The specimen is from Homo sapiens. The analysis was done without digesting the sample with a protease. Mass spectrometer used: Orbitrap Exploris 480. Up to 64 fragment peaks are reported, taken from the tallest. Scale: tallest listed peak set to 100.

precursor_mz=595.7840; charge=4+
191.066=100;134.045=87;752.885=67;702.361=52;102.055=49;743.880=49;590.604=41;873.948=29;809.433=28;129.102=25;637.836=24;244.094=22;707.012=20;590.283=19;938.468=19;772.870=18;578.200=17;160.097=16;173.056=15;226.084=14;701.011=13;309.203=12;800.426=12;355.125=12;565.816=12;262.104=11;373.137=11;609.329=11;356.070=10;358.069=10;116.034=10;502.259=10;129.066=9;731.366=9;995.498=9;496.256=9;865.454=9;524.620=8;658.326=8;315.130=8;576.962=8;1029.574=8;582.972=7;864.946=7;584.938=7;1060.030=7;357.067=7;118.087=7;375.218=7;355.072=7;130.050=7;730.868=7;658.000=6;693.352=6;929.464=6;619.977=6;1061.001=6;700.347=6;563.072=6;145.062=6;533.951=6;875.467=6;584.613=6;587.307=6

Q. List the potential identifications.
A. KKASKTAENATSGETLEENEAGD [firm, 99%]

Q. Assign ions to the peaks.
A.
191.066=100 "y2";134.045=87 "y1";752.885=67 "b15²⁺";702.361=52 "b14²⁺";102.055=49 "imm(E)";743.880=49 "b15-H2O²⁺";590.604=41 "?";873.948=29 "b17²⁺";809.433=28 "b16²⁺";129.102=25 "b2²⁺";637.836=24 "b13²⁺";244.094=22 "y3-H2O";707.012=20 "b20³⁺";590.283=19 "?";938.468=19 "b18²⁺";772.870=18 "?";578.200=17 "?";160.097=16 "?";173.056=15 "y2-H2O";226.084=14 "?";701.011=13 "?";309.203=12 "?";800.426=12 "b16-H2O²⁺";355.125=12 "?";565.816=12 "b11²⁺";262.104=11 "y3";373.137=11 "y4-H2O";609.329=11 "b12²⁺";356.070=10 "?";358.069=10 "?";116.034=10 "y1-H2O";502.259=10 "b15³⁺";129.066=9 "internal-AG";731.366=9 "?";995.498=9 "b19²⁺";496.256=9 "?";865.454=9 "b17-H2O²⁺ 13C";524.620=8 "?";658.326=8 "?";315.130=8 "internal-AEN";576.962=8 "?";1029.574=8 "b10";582.972=7 "b17³⁺";864.946=7 "b17-H2O²⁺";584.938=7 "?";1060.030=7 "b20²⁺";357.067=7 "?";118.087=7 "?";375.218=7 "?";355.072=7 "?";130.050=7 "?";730.868=7 "?";658.000=6 "?";693.352=6 "b14-H2O²⁺";929.464=6 "b18-H2O²⁺";619.977=6 "?";1061.001=6 "?";700.347=6 "?";563.072=6 "?";145.062=6 "internal-SG";533.951=6 "?";875.467=6 "?";584.613=6 "?";587.307=6 "?"

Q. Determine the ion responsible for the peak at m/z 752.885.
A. At m/z 752.885 the ion is b15²⁺, which denotes the first 15 residues (KKASKTAENATSGET), charge 2+.

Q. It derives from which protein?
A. Proliferation-associated protein 2G4 (PA2G4, Q9UQ80), residues 372 to 394.

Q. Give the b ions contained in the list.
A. b2, b10, b11, b12, b13, b14, b15, b16, b17, b18, b19 and b20.

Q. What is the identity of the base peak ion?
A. The peak at m/z 191.066 is the ion y2, which here means the last 2 residues (GD), charge 1+.